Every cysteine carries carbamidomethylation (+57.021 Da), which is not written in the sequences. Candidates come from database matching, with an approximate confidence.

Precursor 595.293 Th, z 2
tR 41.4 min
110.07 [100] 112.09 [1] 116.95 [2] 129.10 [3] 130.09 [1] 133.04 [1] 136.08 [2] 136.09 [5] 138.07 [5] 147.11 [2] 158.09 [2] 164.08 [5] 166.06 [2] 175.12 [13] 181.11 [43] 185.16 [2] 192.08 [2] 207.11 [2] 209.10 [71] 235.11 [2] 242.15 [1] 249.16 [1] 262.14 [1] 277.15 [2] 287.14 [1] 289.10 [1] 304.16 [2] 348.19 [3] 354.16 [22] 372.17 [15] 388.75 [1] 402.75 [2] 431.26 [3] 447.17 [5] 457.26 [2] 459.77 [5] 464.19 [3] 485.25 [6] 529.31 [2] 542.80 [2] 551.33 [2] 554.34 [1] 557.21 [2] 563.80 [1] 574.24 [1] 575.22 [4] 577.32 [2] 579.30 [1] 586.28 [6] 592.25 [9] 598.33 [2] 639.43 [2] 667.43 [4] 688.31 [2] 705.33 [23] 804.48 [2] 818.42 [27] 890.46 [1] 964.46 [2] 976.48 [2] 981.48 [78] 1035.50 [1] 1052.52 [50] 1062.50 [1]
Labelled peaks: 175.12 y1, 304.16 y2, 464.19 y3, 592.25 y4, 705.33 y5, 818.42 y6, 981.48 y7, 1052.52 y8, 209.10 b2, 372.17 b3, 485.25 b4, 598.33 b5, 158.09 y1-NH3, 287.14 y2-NH3, 447.17 y3-NH3, 574.24 y4-H2O, 575.22 y4-NH3, 688.31 y5-NH3, 964.46 y7-NH3, 1035.50 y8-NH3, 354.16 b3-H2O, 181.11 a2, 457.26 a4, 586.28 p-H2O++, 207.11 internal AY-CO, 235.11 internal AY, 242.15 internal IQ, 249.16 internal YI-CO, 277.15 internal YI, 289.10 internal QC, 348.19 internal AYI, 110.07 Imm-H, 112.09 Imm-R-NH3, 133.04 Imm-C(cam), 136.08 Imm-Y
Assignment: HAYIIQCER [confident, 99%]
Mods: only the fixed ones; Molecular formula: C51H80N16O15S; Calculated mass: 1188.5710 Da; Intensity explained: 88%; Protein: Glutamine--tRNA ligase (glnS, A0A857DLR3); Protein positions: 421-429; Neutral mass: 1188.571 Da; Order taken from the database: none

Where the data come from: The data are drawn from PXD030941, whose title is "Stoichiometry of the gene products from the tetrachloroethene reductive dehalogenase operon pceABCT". The specimen is from Dehalobacter restrictus. The enzyme used for digestion was trypsin. Instrument = Orbitrap Exploris 480; fragmentation = HCD.